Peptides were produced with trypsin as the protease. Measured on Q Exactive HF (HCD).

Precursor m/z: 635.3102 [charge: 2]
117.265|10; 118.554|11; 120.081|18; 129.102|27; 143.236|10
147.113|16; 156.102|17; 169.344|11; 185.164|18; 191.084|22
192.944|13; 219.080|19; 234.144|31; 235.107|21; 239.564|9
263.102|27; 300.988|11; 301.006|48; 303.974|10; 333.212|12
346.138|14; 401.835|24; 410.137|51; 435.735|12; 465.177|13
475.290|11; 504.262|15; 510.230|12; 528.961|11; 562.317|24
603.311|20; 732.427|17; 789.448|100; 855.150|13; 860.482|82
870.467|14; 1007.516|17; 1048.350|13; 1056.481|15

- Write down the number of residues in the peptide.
  Residues: 13.

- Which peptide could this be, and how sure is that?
  DFM[Oxidation]AGGISAAVSK
Confidence in the match: almost certain

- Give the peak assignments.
  y9 = 789.448; y10 = 860.482; b3 = 410.137; y2 = 234.144; b2 = 263.102; y1-H2O = 129.102; y6 = 562.317; internal M[Oxidation]A-CO = 191.084; a2 = 235.107; precursor-CH4SO^2 = 603.311; internal M[Oxidation]A = 219.080; immonium F = 120.081; y11 = 1007.516; y8 = 732.427; y1 = 147.113; y11^2 = 504.262; b3-CH4SO = 346.138; y3 = 333.212; y5 = 475.290